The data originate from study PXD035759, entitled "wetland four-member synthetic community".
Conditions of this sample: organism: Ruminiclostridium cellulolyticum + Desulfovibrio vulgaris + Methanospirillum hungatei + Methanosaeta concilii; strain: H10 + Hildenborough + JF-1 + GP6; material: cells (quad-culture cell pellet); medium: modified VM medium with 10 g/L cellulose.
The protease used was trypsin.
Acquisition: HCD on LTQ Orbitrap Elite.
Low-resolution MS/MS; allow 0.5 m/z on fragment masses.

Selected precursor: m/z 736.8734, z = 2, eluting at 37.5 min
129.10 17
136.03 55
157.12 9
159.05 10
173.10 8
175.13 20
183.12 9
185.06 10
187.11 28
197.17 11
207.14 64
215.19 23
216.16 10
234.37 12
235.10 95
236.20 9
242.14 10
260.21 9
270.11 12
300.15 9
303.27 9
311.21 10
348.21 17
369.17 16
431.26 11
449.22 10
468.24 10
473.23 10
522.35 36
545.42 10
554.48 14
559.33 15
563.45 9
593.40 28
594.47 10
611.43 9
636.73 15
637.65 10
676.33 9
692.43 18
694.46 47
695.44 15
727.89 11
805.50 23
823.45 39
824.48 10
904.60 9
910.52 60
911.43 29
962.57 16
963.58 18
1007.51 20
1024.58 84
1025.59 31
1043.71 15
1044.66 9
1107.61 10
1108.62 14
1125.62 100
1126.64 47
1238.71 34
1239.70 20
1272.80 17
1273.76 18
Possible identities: {"YALTNSETASFLR": "99%"}
Protein: Amphi-Trp domain-containing protein (MCON_0164, F4BUJ1)
Position in protein: 28-40
Observed mass: 1471.732 Da
Order not fixed by the main ion series: Y1-A2, S10-L12
Annotated peaks: 1125.62 = y10+; 235.10 = b2+; 1024.58 = y9+; 207.14 = a2+; 910.52 = y8+; 1126.64 = y10+ M+1; 694.46 = y6+; 823.45 = y7+; 522.35 = y4+; 1238.71 = y11+; 1025.59 = y9+ M+1; 911.43 = y8+ M+1; 593.40 = y5+; 805.50 = y7-H2O+; 175.13 = y1+; 1007.51 = y9-NH3+; 1239.70 = y11+ M+1; 348.21 = b3+; 695.44 = y6+ M+1; 1108.62 = y10-NH3+; 431.26 = b4-H2O+; 727.89 = precursor-H2O++; 824.48 = y7+ M+1; 449.22 = b4+; 594.47 = y5+ M+1; 1107.61 = y10-H2O+; 545.42 = b5-H2O+; 157.12 = y1-H2O+; 563.45 = b5+ or y10++